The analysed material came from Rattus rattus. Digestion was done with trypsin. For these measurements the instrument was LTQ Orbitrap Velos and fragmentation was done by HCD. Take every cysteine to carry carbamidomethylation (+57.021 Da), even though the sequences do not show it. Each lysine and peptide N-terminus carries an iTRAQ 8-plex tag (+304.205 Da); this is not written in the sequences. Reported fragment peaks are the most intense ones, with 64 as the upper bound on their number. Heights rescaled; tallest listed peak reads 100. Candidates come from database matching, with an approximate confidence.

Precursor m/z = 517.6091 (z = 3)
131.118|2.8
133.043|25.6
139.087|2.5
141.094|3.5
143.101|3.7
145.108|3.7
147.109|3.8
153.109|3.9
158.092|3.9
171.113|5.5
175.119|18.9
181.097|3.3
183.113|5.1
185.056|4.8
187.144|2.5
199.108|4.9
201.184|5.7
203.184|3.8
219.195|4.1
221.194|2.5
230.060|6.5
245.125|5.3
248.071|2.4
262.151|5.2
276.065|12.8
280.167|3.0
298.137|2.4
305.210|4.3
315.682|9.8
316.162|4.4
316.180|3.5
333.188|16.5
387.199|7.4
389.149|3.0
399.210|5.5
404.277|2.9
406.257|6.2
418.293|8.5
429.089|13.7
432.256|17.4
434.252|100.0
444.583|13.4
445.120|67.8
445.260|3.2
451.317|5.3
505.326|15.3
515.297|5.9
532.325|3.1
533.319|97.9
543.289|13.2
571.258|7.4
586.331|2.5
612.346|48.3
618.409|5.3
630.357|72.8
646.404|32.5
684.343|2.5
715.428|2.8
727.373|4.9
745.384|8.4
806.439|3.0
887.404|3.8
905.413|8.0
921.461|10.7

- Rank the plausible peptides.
  EVLCDPTVASR, secure, 99%

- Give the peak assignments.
  b1 434.252; b2 533.319; y6 630.357; y6-18 612.346; b3 646.404; Imm-C(cam) 133.043; y1 175.119; y4 432.256; y3 333.188; a2 505.326; int(CD) 276.065; b5 921.461; y6^2+ 315.682; y7 745.384; y8 905.413; a1 406.257; int(VA) 171.113; y2-17 245.125; a3 618.409; y2 262.151; y7-18 727.373; int(PT) 199.108; y3-17 316.162; whole tag 305.210; y1-17 158.092; y8-18 887.404; y6^2+ isotope 316.180; int(PT-18) 181.097; int(LCD) 389.149; b4 806.439; int(CD-28) 248.071

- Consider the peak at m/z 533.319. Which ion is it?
  m/z: 533.319 | Ion: b2 | Description: the first 2 residues (EV), charge 1+

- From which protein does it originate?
  Protein pelota homolog (Pelo, Q5XIP1, Rattus norvegicus), residues 255 to 265.

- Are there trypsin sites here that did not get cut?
  Zero missed sites.